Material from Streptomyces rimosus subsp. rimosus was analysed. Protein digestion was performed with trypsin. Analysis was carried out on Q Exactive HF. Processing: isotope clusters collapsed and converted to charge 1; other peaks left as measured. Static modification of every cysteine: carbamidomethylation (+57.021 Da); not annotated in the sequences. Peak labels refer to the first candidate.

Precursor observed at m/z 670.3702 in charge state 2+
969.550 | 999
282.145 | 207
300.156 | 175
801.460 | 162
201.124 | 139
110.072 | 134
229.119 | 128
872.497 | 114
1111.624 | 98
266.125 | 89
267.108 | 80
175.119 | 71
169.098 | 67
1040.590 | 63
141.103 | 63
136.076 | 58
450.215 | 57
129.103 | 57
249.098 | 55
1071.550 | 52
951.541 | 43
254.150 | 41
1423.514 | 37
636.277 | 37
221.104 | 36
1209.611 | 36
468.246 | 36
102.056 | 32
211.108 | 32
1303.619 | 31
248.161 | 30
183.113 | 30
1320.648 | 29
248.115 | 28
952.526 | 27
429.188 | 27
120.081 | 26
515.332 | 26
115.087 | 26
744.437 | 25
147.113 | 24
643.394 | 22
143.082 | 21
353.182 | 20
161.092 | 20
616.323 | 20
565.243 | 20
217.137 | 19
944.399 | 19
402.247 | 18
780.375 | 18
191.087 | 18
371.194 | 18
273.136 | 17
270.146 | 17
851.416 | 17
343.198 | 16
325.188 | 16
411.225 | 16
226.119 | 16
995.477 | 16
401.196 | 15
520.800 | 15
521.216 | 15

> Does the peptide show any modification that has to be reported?
No, none.

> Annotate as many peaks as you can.
175.119 y1, 402.247 y3, 515.332 y4, 643.394 y5, 744.437 y6, 801.460 y7, 872.497 y8, 969.550 y9, 1040.590 y10, 520.800 y10++, 1111.624 y11, 229.119 b2, 300.156 b3, 371.194 b4, 468.246 b5, 951.541 y9-H2O, 952.526 y9-NH3, 211.108 b2-H2O, 282.145 b3-H2O, 353.182 b4-H2O, 102.056 a1, 201.124 a2, 343.198 a4, 115.087 internal-AA-CO, 141.103 internal-AP-CO, 143.082 internal-AA, 169.098 internal-AP, 226.119 internal-PAG

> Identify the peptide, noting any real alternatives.
EVAAPAGTQIQVR
Confidence in the match: 99%

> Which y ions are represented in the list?
y1, y3, y4, y5, y6, y7, y8, y9, y10 and y11.

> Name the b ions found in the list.
b2, b3, b4 and b5.

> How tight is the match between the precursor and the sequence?
The error is +0.2 ppm, given a calculated m/z of 670.3701.